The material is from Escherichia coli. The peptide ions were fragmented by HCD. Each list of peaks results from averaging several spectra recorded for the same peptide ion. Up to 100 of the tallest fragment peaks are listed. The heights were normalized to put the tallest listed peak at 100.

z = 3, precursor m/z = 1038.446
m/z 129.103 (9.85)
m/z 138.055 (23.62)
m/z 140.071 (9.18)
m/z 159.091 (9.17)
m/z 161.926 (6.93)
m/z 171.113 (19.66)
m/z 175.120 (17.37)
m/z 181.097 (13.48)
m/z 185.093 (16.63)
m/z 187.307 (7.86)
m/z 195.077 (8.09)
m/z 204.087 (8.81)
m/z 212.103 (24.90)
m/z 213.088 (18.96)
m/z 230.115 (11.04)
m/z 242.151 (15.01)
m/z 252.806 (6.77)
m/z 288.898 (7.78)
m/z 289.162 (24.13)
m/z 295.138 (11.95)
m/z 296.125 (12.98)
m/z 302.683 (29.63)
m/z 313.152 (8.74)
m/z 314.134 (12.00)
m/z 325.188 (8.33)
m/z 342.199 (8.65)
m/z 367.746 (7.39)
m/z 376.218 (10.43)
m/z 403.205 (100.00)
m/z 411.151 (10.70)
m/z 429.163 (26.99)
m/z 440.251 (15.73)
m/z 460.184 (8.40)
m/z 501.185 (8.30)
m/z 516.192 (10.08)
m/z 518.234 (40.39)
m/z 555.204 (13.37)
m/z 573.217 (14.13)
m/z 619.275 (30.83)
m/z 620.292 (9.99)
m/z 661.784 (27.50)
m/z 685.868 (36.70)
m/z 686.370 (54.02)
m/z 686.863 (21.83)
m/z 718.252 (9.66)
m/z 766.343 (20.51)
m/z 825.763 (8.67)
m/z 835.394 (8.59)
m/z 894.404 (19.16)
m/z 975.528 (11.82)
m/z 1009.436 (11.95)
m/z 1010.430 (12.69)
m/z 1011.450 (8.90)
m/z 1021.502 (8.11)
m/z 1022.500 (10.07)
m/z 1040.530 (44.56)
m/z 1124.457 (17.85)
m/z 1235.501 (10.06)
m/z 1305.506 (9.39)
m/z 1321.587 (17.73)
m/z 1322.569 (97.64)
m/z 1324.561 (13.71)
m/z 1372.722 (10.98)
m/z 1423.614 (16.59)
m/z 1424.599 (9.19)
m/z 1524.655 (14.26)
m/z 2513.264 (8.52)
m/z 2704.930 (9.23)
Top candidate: E(pyro)TTDSGM(ox)TTNNPTLQTTPTDDQFTN(deam)NGGR (80%) / E(pyro)TTDSGM(ox)TTNNPTLQTTPTDDQFTNN(deam)GGR (20%)
The fragments leave the site open.
Peak assignments (top candidate): 175.120 -> y(1)+; 185.093 -> a(2)+; 195.077 -> b(2)-H2O+; 212.103 -> int(NP); 213.088 -> b(2)+; 230.115 -> int(QT); 242.151 -> int(LQ); 289.162 -> y(3)+; 295.138 -> int(NPT-H2O); 296.125 -> b(3)-H2O+; 313.152 -> int(NPT); 314.134 -> b(3)+; 403.205 -> y(4)+; 411.151 -> b(4)-H2O+; 429.163 -> b(4)+; 440.251 -> int(PTLQ); 516.192 -> b(5)+; 518.234 -> y(5)+; 555.204 -> b(6)-H2O+; 573.217 -> b(6)+; 619.275 -> y(6)+; 661.784 -> y(12)++; 766.343 -> y(7)+; 894.404 -> y(8)+; 1009.436 -> y(9)+; 1010.430 -> y(9)+ isotope; 1011.450 -> y(9)+ 2nd isotope; 1124.457 -> y(10)+; 1322.569 -> y(12)+; 1423.614 -> y(13)+; 1424.599 -> y(13)+ isotope; 1524.655 -> y(14)+